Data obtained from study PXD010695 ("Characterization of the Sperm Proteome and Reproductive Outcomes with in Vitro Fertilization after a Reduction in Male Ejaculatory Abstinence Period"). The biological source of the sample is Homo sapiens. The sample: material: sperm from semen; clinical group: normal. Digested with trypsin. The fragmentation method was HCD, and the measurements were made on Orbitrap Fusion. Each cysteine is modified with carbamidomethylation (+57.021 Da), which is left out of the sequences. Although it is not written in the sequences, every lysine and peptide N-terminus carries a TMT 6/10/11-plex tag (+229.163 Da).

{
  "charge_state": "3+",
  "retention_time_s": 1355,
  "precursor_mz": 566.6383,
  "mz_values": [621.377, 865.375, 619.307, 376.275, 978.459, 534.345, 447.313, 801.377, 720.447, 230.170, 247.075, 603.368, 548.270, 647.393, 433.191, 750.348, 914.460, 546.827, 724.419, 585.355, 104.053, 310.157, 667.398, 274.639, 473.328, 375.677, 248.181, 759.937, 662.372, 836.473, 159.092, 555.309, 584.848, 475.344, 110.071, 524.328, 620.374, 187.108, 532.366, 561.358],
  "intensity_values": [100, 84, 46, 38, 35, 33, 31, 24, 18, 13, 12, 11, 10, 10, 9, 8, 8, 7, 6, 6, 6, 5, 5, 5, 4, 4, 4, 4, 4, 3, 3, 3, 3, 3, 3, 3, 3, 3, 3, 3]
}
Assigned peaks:
621.377: y4
865.375: b7
619.307: b5
376.275: y1
978.459: b8
534.345: y3
447.313: y2
801.377: b7-CH4SO
720.447: y5
230.170: intact tag
247.075: internal-MD
603.368: y4-H2O
548.270: b4
750.348: b6
914.460: b8-CH4SO
104.053: M immonium
555.309: b5-CH4SO
187.108: internal-VS
Proposed peptide: GM[Oxidation]GGAMDLVSSAK, 99%
Modified residues: oxidation on M2
Chemical formula: C65[13C]8H126N16[15N]2O23S2
Mass error: +2.2 ppm
Matched intensity: 83%
Bond coverage: 9 of 12
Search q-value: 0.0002
Taxon: Homo sapiens
Stretches of unproven order: G1-G4